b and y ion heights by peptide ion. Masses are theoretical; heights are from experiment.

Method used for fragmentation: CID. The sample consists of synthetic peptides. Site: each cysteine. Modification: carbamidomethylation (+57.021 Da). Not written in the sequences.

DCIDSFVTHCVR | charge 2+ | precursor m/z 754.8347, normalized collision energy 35
274.19/0.05 [y2]
276.06/0.18 [b2]
386.20/0.02 [y6 2+]
389.15/0.12 [b3]
434.22/0.30 [y3]
503.25/0.11 [y8 2+]
504.18/0.15 [b4]
538.23/0.02 [b9 2+]
560.76/0.12 [y9 2+]
571.28/0.53 [y4]
591.21/0.09 [b5]
617.31/0.24 [y10 2+]
618.24/0.01 [b10 2+]
672.32/1.00 [y5]
697.32/0.87 [y11 2+]
738.28/0.16 [b6]
771.39/0.56 [y6]
837.34/0.14 [b7]
918.46/0.32 [y7]
938.39/0.04 [b8]
1005.49/0.51 [y8]
1075.45/0.11 [b9]
1120.52/0.58 [y9]
1233.60/0.14 [y10]
1235.48/0.07 [b10]
1334.55/0.11 [b11]

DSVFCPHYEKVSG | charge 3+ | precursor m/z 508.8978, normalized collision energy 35
163.07/0.01 [y2]
203.07/0.06 [b2]
260.14/0.01 [y5 2+]
262.14/0.01 [y3]
302.13/0.05 [b3]
390.23/0.01 [y4]
410.20/0.03 [y7 2+]
422.18/0.05 [b7 2+]
449.20/0.04 [b4]
458.73/0.15 [y8 2+]
503.71/0.01 [b8 2+]
519.28/0.01 [y5]
538.75/0.13 [y9 2+]
568.23/0.01 [b9 2+]
609.23/0.02 [b5]
612.28/1.00 [y10 2+]
661.81/0.65 [y11 2+]
681.81/0.01 [b11 2+]
682.34/0.01 [y6]
705.33/0.01 [y12 2+]
706.29/0.03 [b6]
725.33/0.02 [b12 2+]
819.40/0.01 [y7]
843.35/0.05 [b7]
916.45/0.02 [y8]
1076.48/0.01 [y9]
1135.45/0.01 [b9]

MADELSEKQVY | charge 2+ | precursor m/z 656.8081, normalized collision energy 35
203.08/0.01 [b2]
281.15/0.08 [y2]
318.11/0.03 [b3]
333.68/0.01 [y5 2+]
409.21/0.02 [y3]
447.15/0.04 [b4]
452.71/0.01 [b8 2+]
498.26/0.01 [y8 2+]
516.74/0.43 [b9 2+]
537.30/0.06 [y4]
555.77/0.01 [y9 2+]
560.24/0.08 [b5]
566.27/1.00 [b10 2+]
591.29/0.01 [y10 2+]
647.27/0.03 [b6]
666.35/0.02 [y5]
753.38/0.14 [y6]
776.31/0.06 [b7]
866.46/0.03 [y7]
904.41/0.09 [b8]
995.50/0.02 [y8]
1032.47/0.36 [b9]
1110.53/0.03 [y9]
1131.54/0.31 [b10]
1181.57/0.01 [y10]

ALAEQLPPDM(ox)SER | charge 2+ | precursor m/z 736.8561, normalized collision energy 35
256.17/0.01 [b3]
304.16/0.01 [y2]
385.21/0.03 [b4]
391.19/0.02 [y3]
424.18/0.05 [y7 2+]
513.27/0.05 [b5]
538.23/0.06 [y4]
544.76/0.01 [y9 2+]
609.28/0.19 [y10 2+]
626.35/0.35 [b6]
644.80/0.06 [y11 2+]
653.26/0.01 [y5]
701.34/0.07 [y12 2+]
723.40/0.03 [b7]
750.31/0.04 [y6]
820.46/0.01 [b8]
847.36/1.00 [y7]
935.48/0.02 [b9]
960.45/0.08 [y8]
1082.52/0.02 [b10]
1088.50/0.07 [y9]
1169.55/0.01 [b11]
1217.55/0.01 [y10]
1288.58/0.01 [y11]
1298.59/0.03 [b12]

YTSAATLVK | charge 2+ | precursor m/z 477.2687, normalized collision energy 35
147.11/0.04 [y1]
246.18/0.01 [y2]
265.12/0.32 [b2]
266.18/0.03 [y5 2+]
345.21/0.03 [y7 2+]
352.15/0.02 [b3]
359.27/0.02 [y3]
423.19/0.06 [b4]
460.31/0.41 [y4]
494.22/0.37 [b5]
531.35/0.08 [y5]
595.27/0.02 [b6]
602.39/0.07 [y6]
689.42/1.00 [y7]
708.36/0.02 [b7]
790.47/0.08 [y8]
807.42/0.05 [b8]

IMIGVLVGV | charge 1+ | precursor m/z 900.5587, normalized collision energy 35
274.18/0.01 [y3]
358.22/0.02 [b3]
387.26/0.01 [y4]
415.24/0.01 [b4]
486.33/0.06 [y5]
514.31/0.21 [b5]
543.35/0.02 [y6]
627.39/0.38 [b6]
656.43/0.11 [y7]
726.46/1.00 [b7]
783.48/0.57 [b8]
787.47/0.01 [y8]

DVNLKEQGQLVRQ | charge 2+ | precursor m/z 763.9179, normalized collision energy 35
215.10/0.01 [b2]
303.18/0.15 [y2]
329.15/0.26 [b3]
350.19/0.01 [b6 2+]
402.25/0.09 [y3]
414.22/0.05 [b7 2+]
442.23/0.13 [b4]
479.26/0.01 [y8 2+]
506.76/0.01 [b9 2+]
515.33/0.15 [y4]
543.31/0.16 [y9 2+]
563.30/0.01 [b10 2+]
570.32/0.02 [b5]
599.85/0.19 [y10 2+]
612.83/0.01 [b11 2+]
643.39/0.07 [y5]
656.87/0.32 [y11 2+]
690.88/0.50 [b12 2+]
699.37/0.17 [b6]
700.41/0.51 [y6]
706.40/0.48 [y12 2+]
827.43/0.09 [b7]
828.47/0.50 [y7]
884.45/0.02 [b8]
957.51/1.00 [y8]
1012.51/0.04 [b9]
1085.61/0.41 [y9]
1125.59/0.04 [b10]
1198.69/0.07 [y10]
1224.66/0.11 [b11]
1312.73/0.02 [y11]
1380.76/0.01 [b12]

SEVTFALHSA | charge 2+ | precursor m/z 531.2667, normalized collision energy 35
177.09/0.01 [y2]
217.08/0.03 [b2]
314.15/0.13 [y3]
316.15/0.06 [b3]
323.17/0.01 [y6 2+]
373.70/0.02 [y7 2+]
417.20/0.03 [b4]
423.23/0.02 [y8 2+]
427.23/0.03 [y4]
443.23/0.02 [b8 2+]
486.74/1.00 [b9 2+]
498.27/0.10 [y5]
564.27/0.01 [b5]
635.30/0.03 [b6]
645.34/0.05 [y6]
746.38/0.05 [y7]
748.39/0.13 [b7]
845.45/0.06 [y8]
885.45/0.02 [b8]
972.48/0.01 [b9]
974.49/0.01 [y9]

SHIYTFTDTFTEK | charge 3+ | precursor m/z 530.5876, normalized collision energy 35
189.11/0.04 [y3 2+]
225.10/0.18 [b2]
251.13/0.02 [b4 2+]
276.16/0.14 [y2]
301.65/0.13 [b5 2+]
313.16/0.12 [y5 2+]
338.18/0.11 [b3]
370.68/0.21 [y6 2+]
375.18/0.64 [b6 2+]
377.20/0.08 [y3]
421.20/0.88 [y7 2+]
425.71/1.00 [b7 2+]
483.22/0.14 [b8 2+]
494.73/0.60 [y8 2+]
501.25/0.15 [b4]
545.26/0.16 [y9 2+]
602.29/0.24 [b5]
607.28/0.20 [b10 2+]
625.32/0.32 [y5]
683.33/0.14 [y11 2+]
722.33/0.54 [b12 2+]
740.35/0.72 [y6]
749.36/0.76 [b6]
841.39/0.61 [y7]
850.41/0.15 [b7]
965.44/0.07 [b8]

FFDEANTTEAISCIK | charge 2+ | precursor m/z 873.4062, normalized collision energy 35
260.20/0.02 [y2]
295.14/0.03 [b2]
410.17/0.11 [b3]
420.23/0.14 [y3]
461.24/0.01 [y8 2+]
507.26/1.00 [y4]
511.76/0.02 [y9 2+]
539.21/0.10 [b4]
604.30/0.01 [y11 2+]
610.25/0.17 [b5]
620.34/0.27 [y5]
691.38/0.45 [y6]
724.29/0.13 [b6]
726.34/0.16 [y13 2+]
799.87/0.17 [y14 2+]
820.42/0.44 [y7]
825.34/0.38 [b7]
921.47/0.57 [y8]
926.39/0.08 [b8]
1022.52/0.37 [y9]
1055.43/0.10 [b9]
1126.47/0.14 [b10]
1136.56/0.64 [y10]
1207.60/0.46 [y11]
1239.55/0.37 [b11]
1326.58/0.06 [b12]
1336.64/0.12 [y12]
1451.67/0.24 [y13]
1486.62/0.03 [b13]
1598.74/0.03 [y14]
1599.70/0.23 [b14]

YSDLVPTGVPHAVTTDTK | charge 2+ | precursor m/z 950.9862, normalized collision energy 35
363.19/0.01 [y3]
366.13/0.05 [b3]
464.24/0.01 [y4]
479.21/0.05 [b4]
485.25/0.01 [y9 2+]
563.30/0.01 [y11 2+]
565.28/0.04 [y5]
578.28/0.11 [b5]
583.80/0.01 [b11 2+]
619.31/0.01 [b12 2+]
662.35/0.16 [y13 2+]
664.35/0.02 [y6]
675.33/0.01 [b6]
711.88/0.03 [y14 2+]
719.37/0.01 [b14 2+]
735.39/0.02 [y7]
768.43/0.02 [y15 2+]
769.90/0.01 [b15 2+]
776.38/0.01 [b7]
825.94/0.02 [y16 2+]
827.41/0.01 [b16 2+]
833.40/0.02 [b8]
869.45/0.01 [y17 2+]
872.45/0.01 [y8]
877.93/0.01 [b17 2+]
932.47/0.17 [b9]
969.50/0.27 [y9]
1029.53/0.01 [b10]
1068.57/0.02 [y10]
1125.59/0.04 [y11]
1166.58/0.01 [b11]
1226.64/0.02 [y12]
1237.62/0.01 [b12]
1323.69/1.00 [y13]
1336.69/0.03 [b13]
1422.76/0.03 [y14]
1437.74/0.01 [b14]
1535.84/0.01 [y15]
1538.78/0.01 [b15]
1650.87/0.01 [y16]
1653.81/0.03 [b16]
1737.90/0.01 [y17]
1754.86/0.01 [b17]

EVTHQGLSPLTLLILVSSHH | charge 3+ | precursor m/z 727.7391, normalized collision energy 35
229.12/0.03 [b2]
293.14/0.03 [y2]
298.15/0.04 [b5 2+]
330.17/0.05 [b3]
340.18/0.06 [y6 2+]
380.17/0.20 [y3]
383.20/0.04 [b7 2+]
396.72/0.09 [y7 2+]
453.26/0.12 [y8 2+]
467.20/0.68 [y4]
467.22/0.68 [b4]
475.24/0.04 [b9 2+]
560.33/0.09 [y10 2+]
566.27/1.00 [y5]
582.31/0.19 [b11 2+]
595.28/0.20 [b5]
616.87/0.16 [y11 2+]
638.85/0.24 [b12 2+]
652.30/0.41 [b6]
665.40/0.13 [y12 2+]
679.35/0.90 [y6]
695.39/0.88 [b13 2+]
751.93/0.48 [b14 2+]
765.39/0.18 [b7]
765.46/0.18 [y14 2+]
792.44/0.80 [y7]
793.97/0.87 [y15 2+]
808.47/0.29 [b15 2+]
852.42/0.18 [b8]
858.00/0.42 [y16 2+]
858.01/0.42 [b16 2+]
901.52/0.08 [b17 2+]
905.52/0.30 [y8]
926.53/0.19 [y17 2+]
949.47/0.04 [b9]
1013.57/0.20 [b19 2+]
1018.60/0.12 [y9]
1026.58/0.03 [y19 2+]
1062.56/0.05 [b10]
1119.65/0.06 [y10]
1232.74/0.01 [y11]
1276.69/0.08 [b12]
1329.79/0.01 [y12]
1389.77/0.04 [b13]
1416.82/0.01 [y13]
1889.07/0.01 [b18]

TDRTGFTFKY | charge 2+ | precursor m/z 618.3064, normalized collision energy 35
182.08/0.03 [y1]
217.08/0.01 [b2]
266.13/0.01 [b5 2+]
310.18/0.13 [y2]
353.18/0.01 [y5 2+]
373.18/0.04 [b3]
390.19/0.01 [b7 2+]
432.22/0.02 [y7 2+]
457.24/0.05 [y3]
463.72/0.02 [b8 2+]
474.23/0.03 [b4]
510.27/0.36 [y8 2+]
527.77/0.32 [b9 2+]
531.25/0.03 [b5]
558.29/0.04 [y4]
567.78/0.02 [y9 2+]
678.32/0.15 [b6]
705.36/0.01 [y5]
762.38/0.05 [y6]
779.37/0.29 [b7]
863.43/0.02 [y7]
926.44/1.00 [b8]
1019.53/0.01 [y8]
1054.53/0.10 [b9]
1134.56/0.01 [y9]